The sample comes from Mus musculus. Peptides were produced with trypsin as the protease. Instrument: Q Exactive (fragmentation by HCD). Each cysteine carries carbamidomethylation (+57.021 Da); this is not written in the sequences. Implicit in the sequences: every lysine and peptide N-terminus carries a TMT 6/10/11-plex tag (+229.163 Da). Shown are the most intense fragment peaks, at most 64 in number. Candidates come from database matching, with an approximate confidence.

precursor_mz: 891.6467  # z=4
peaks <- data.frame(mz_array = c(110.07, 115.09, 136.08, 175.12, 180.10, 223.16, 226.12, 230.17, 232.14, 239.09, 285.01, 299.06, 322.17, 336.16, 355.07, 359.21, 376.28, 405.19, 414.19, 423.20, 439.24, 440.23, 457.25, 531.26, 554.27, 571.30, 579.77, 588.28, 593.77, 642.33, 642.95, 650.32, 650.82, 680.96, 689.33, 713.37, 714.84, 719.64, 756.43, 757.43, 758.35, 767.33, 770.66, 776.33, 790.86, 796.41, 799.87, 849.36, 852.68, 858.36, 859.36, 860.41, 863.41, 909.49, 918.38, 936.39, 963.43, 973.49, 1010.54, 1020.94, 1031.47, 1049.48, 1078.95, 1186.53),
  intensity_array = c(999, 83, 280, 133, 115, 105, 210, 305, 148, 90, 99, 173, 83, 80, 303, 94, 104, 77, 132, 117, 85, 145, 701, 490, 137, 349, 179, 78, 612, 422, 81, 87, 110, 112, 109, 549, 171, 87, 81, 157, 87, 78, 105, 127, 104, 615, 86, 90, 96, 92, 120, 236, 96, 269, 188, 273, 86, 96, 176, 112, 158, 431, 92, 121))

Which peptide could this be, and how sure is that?
EGDGTCSLHIESTHGDDDGNYTIM[+15.9949]AANPQGR, 99%

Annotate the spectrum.
* 110.07 = Imm-H
* 457.25 = y(4)
* 796.41 = y(8)-CH4SO
* 593.77 = b(9) 2+
* 713.37 = y(7)
* 531.26 = b(3)
* 1049.48 = b(8)
* 642.33 = y(6)
* 571.30 = y(5)
* 230.17 = whole tag
* 136.08 = Imm-Y
* 936.39 = b(7)
* 909.49 = y(9)-CH4SO
* 860.41 = y(8)
* 226.12 = PQ internal
* 918.38 = b(7)-H2O
* 1010.54 = y(10)-CH4SO
* 714.84 = b(11) 2+
* 1031.47 = b(8)-H2O
* 232.14 = y(2)
* 440.23 = y(4)-NH3
* 554.27 = y(5)-NH3
* 175.12 = y(1)
* 776.33 = b(20) 3+
* 1186.53 = b(9)
* 1020.94 = b(17) 2+
* 680.96 = b(17) 3+
* 650.82 = b(10) 2+ isotope
* 689.33 = b(5)
* 973.49 = y(9)
* 359.21 = b(1)
* 849.36 = b(6)
* 758.35 = b(12) 2+
* 650.32 = b(10) 2+
* 963.43 = b(16) 2+
* 799.87 = b(13)-H2O 2+
* 439.24 = y(4)-H2O
* 588.28 = b(4)

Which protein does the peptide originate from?
Myopalladin (Mypn, Q5DTJ9), residues 993 to 1023.

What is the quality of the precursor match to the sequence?
Taking 891.6455 as the calculated m/z, the error equals +1.4 ppm.